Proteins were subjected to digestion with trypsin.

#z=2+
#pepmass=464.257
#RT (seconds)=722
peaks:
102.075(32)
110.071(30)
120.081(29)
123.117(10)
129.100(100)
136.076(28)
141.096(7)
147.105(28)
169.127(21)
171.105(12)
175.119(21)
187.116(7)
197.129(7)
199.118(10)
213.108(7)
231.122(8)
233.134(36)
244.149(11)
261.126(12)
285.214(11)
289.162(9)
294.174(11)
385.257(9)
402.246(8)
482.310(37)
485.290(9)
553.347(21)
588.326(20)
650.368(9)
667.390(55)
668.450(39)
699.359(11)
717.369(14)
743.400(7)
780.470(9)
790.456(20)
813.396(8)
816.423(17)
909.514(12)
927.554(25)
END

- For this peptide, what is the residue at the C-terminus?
  Arginine [R].

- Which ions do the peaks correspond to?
  - y1 +R, 175.119
- y3 +PL, 385.257
- y4 +P, 482.310
- y5 +A, 553.347
- y6 +N, 667.390
- y7 +L, 780.470
- b2 +M[+15.9949]L, 261.126
- y6-NH3, 650.368
- b2-CH4SO, 197.129
- a2, 233.134

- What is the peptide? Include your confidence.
  M[+15.9949]LNAPPLR (firm)

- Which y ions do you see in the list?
  y1, y3, y4, y5, y6 and y7.

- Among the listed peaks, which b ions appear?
  b2.

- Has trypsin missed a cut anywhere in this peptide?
  No missed cleavages.